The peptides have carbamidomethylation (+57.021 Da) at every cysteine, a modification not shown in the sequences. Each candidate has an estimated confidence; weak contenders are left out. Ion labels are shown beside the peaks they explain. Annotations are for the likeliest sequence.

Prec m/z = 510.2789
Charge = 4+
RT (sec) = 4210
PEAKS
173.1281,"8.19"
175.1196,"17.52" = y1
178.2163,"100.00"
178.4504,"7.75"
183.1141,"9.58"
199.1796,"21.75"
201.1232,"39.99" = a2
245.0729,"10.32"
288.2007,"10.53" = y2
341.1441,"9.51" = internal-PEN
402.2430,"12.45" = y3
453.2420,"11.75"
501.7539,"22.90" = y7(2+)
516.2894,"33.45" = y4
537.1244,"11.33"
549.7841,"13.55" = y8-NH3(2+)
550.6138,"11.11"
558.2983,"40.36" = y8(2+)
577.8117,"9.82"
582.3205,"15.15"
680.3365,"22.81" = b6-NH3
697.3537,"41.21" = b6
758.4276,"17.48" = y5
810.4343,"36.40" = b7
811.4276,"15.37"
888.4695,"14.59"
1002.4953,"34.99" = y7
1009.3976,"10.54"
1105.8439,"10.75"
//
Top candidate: DLKPENLLLDEK[GG]NNIR, probability 99%
Mods: a diglycine remnant of ubiquitin on K12
Theoretical neutral mass: 2037.0855 Da
Precursor mass error: +0.5 ppm
Explained intensity: 57%
Backbone bonds with an ion: 9 of 15
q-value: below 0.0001
Precursor neutral mass: 2037.086 Da

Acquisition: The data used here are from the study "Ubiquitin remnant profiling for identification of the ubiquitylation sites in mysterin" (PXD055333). Origin (species): Homo sapiens. Sample conditions: strain: HEK293T; material: cells; genotype: mysterin RING finger mutant (H4014N) overexpression; extract: K-ε-GG ubiquitin remnant peptide enrichment. Protein digestion was performed with trypsin. The spectra come from Orbitrap Fusion Lumos, and fragmentation was by HCD.